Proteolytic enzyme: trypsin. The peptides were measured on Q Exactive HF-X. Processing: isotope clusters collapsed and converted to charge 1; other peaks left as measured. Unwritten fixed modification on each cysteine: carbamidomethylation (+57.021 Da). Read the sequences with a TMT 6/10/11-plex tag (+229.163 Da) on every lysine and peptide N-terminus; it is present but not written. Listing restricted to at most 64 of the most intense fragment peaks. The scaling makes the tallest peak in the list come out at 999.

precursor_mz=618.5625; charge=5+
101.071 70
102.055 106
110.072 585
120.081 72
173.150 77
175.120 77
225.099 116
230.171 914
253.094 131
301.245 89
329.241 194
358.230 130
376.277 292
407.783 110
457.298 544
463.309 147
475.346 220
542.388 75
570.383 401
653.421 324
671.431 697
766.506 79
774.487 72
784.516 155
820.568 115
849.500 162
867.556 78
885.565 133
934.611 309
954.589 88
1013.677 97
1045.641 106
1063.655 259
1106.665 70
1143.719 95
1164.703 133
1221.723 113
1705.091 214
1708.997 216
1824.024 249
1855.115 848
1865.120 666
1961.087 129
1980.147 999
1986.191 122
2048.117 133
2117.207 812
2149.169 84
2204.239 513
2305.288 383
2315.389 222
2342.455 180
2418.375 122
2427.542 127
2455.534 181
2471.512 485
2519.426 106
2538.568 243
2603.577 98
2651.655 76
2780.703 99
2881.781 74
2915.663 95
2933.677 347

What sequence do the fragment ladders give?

Given a precursor m/z of 618.5625 and a charge of 5+, the neutral mass equals 3087.776 Da.

y-ion ladder, read starting at the C-terminus, from H2O plus a proton (19.018):
y1 376.277: +357.259 = K(+229.16)
y2 475.346: +99.069 = V
y(n) 1705.091: +1229.745 = an unread stretch
y(n) 1865.120: +160.029 = C(+57.02)
y(n) 1980.147: +115.027 = D
y(n) 2117.207: +137.060 = H
y(n) 2204.239: +87.032 = S
y(n) 2305.288: +101.049 = T
y(n) 2418.375: +113.087 = L/I
y(n) 2519.426: +101.051 = T
Mass difference, last y ion to MH+: 569.36 = an unread stretch

b series, reading in from the N-terminus, initial value a proton (1.007):
b1 329.241: +328.234 = V with the terminal +229.16
b2 457.298: +128.057 = Q
b3 570.383: +113.085 = L/I
b4 671.431: +101.048 = T
b5 784.516: +113.085 = L/I
b6 885.565: +101.049 = T

The steps fix VQLTLTSHDC[1229.745 Da]VK, where a mass stands for residues that they leave open. Each L may be isoleucine.

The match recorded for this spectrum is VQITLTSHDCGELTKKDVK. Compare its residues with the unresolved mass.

GELTK(+229.16)K(+229.16)D weighs 1229.739, for the gap of 1229.745.
Total: 3087.777 Da calculated, 3087.776 Da from the precursor.

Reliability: 99%
Explained peaks: 101.071 = imm. Q; 102.055 = imm. E; 110.072 = imm. H; 225.099 = internal SH; 230.171 = cleaved tag; 253.094 = internal HD; 301.245 = a1; 329.241 = b1; 376.277 = y1; 457.298 = b2; 475.346 = y2; 542.388 = a3; 570.383 = b3; 653.421 = b4-H2O; 671.431 = b4; 766.506 = b5-H2O; 784.516 = b5; 867.556 = b6-H2O; 885.565 = b6; 954.589 = b7-H2O; 1705.091 = y9; 1865.120 = y10; 1980.147 = y11; 2117.207 = y12; 2204.239 = y13; 2305.288 = y14; 2418.375 = y15; 2519.426 = y16